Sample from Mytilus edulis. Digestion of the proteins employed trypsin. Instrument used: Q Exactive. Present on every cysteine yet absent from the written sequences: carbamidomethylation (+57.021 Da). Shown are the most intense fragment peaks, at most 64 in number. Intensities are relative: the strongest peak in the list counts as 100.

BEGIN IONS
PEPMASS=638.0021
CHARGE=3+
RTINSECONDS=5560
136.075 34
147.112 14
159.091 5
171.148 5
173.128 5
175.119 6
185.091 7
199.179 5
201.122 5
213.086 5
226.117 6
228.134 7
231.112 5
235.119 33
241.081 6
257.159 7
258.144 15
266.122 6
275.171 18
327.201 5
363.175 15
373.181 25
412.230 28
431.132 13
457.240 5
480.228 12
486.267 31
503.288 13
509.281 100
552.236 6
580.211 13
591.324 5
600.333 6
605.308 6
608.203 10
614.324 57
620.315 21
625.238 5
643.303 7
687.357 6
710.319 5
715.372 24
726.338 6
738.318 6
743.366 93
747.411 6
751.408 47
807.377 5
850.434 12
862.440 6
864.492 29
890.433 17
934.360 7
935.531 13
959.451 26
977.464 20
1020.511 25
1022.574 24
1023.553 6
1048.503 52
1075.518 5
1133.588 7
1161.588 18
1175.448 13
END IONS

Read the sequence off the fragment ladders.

Since the precursor at m/z 638.0021 has charge 3+, its neutral mass is 1910.984 Da.

The y ions, taken from the C-terminus, build up from water plus a proton (19.018):
y1 147.112: +128.094 = K
y2 275.171: +128.059 = Q
y3 412.230: +137.059 = H
y4 509.281: +97.051 = P
y6 751.408: +242.127 = a gap that fits E + L/I, or K + N (order open)
y7 864.492: +113.084 = L/I
y8 935.531: +71.039 = A
MH+ exceeds the last y ion by 976.46, corresponding to an unresolved gap

Reading from the N-terminal end, the b series starts at a proton (1.007):
b(n) 373.181: +372.174 = maybe W + W
b(n) 486.267: +113.086 = L/I
b(n) 614.324: +128.057 = Q
b(n) 743.366: +129.042 = E
b(n) 890.433: +147.067 = F
b(n) 977.464: +87.031 = S
b(n) 1048.503: +71.039 = A
b(n) 1161.588: +113.085 = L/I

That gives <gap 372.174>LQEFSAL<gap 242.127>PHQK; these steps do not settle the rest. Any L could be I.

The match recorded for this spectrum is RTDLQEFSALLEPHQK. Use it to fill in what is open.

The gap of 372.174 is RTD, calculated 372.176.
The gap of 242.127 is LE, calculated 242.127.
The peptide's calculated mass is 1910.985 Da.

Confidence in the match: confident, 99%
Marked peaks: [(509.281, "y4+"), (743.366, "b6+"), (614.324, "b5+"), (1048.503, "b9+"), (751.408, "y6+"), (235.119, "int PH"), (486.267, "b4+"), (864.492, "y7+"), (412.230, "y3+"), (959.451, "b8-H2O+"), (1020.511, "a9+"), (373.181, "b3+"), (715.372, "a6+"), (620.315, "y5-H2O+"), (977.464, "b8+"), (1161.588, "b10+"), (275.171, "y2+"), (890.433, "b7+"), (363.175, "int PHQ"), (258.144, "y2-NH3+"), (147.112, "y1+"), (935.531, "y8+"), (480.228, "b8-H2O++"), (257.159, "y2-H2O+"), (1133.588, "a10+"), (726.338, "b6-NH3+"), (266.122, "int HQ"), (862.440, "a7+")]